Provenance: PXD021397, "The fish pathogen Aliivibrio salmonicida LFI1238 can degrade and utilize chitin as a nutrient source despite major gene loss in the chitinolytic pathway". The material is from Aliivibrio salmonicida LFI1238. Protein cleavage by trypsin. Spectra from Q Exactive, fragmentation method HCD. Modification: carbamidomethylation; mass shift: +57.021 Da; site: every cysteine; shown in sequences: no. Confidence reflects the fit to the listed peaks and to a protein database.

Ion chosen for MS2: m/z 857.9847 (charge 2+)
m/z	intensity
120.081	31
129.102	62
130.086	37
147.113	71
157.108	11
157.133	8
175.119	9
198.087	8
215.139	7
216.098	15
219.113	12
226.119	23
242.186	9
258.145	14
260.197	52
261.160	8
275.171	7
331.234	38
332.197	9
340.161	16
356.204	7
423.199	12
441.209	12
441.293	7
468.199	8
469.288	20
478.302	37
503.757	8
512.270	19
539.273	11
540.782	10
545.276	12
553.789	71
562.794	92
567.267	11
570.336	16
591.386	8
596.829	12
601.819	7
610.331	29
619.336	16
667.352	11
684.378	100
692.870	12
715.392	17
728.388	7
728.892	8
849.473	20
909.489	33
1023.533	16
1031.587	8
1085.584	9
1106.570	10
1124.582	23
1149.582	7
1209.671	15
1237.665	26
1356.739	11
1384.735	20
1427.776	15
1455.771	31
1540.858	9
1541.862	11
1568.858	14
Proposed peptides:
- RQAITNPQNTLFAIK (confident, 99%)
Calculated mass: 1713.9526 Da | Precursor mass error: +1.3 ppm | Backbone bonds with an ion: 11 of 14 | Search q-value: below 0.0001 | Source protein: Chaperone protein DnaK (dnaK, B6EKA1) | Position in protein: 55-69 | Neutral mass: 1713.955 Da
Peak identities: imm F (120.081), y1-H2O (129.102), y1-NH3 (130.086), y1 (147.113), TN-H2O internal (198.087), IT internal (215.139), TN internal (216.098), FA internal (219.113), PQ internal (226.119), y2-H2O (242.186), y2 (260.197), LF internal (261.160), y3 (331.234), LFA internal (332.197), NPQ internal (340.161), b3 (356.204), TNPQ internal (441.209), a4 (441.293), b4 (469.288), y4 (478.302), b9-NH3++ (503.757), b9++ (512.270), b10-H2O++ (553.789), b10++ (562.794), b5 (570.336), y5 (591.386), b11-H2O++ (610.331), b11++ (619.336), b6-NH3 (667.352), b6 (684.378), b12++ (692.870), b13++ (728.388), b13++ isotope (728.892), parent-NH3++ (849.473), b8 (909.489), b9 (1023.533), y9 (1031.587), b10-H2O (1106.570), b10 (1124.582), a11 (1209.671), b11 (1237.665), a12 (1356.739), b12 (1384.735), a13 (1427.776), b13 (1455.771), y14-H2O (1540.858), y14-H2O isotope (1541.862), b14 (1568.858)